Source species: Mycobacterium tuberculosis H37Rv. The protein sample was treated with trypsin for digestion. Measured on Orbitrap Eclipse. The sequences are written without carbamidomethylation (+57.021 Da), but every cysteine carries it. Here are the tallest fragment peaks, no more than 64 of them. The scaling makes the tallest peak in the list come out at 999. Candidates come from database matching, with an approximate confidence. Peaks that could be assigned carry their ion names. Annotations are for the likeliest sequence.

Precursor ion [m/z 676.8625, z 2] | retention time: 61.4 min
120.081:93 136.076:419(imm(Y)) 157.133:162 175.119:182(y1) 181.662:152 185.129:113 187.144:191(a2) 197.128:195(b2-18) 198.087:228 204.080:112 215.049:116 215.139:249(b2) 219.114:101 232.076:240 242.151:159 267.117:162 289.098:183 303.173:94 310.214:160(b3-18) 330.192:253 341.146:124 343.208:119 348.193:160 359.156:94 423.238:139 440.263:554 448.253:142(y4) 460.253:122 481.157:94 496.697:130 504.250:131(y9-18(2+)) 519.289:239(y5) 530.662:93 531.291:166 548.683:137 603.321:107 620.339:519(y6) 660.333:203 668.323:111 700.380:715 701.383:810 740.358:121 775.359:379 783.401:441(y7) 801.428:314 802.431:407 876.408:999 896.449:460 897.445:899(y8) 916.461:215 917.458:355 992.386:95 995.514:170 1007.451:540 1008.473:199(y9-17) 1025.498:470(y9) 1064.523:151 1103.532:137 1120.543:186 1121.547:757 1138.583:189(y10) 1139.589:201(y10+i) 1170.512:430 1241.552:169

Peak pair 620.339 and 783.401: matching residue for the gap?
Observed difference: 163.062. Matching residue: tyrosine (Y). Residue mass: 163.063.

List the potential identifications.
LTLQNYTATTAR (confidence 0.99)
Apparently also in the isolation window: LAYMTDEAVEGR (2+), giving b2 185.129, b3 348.193, y4 460.253, y5 531.291, y6 660.333, y7 775.359, y8 876.408, y9 1007.451, y10 1170.512, y11 1241.552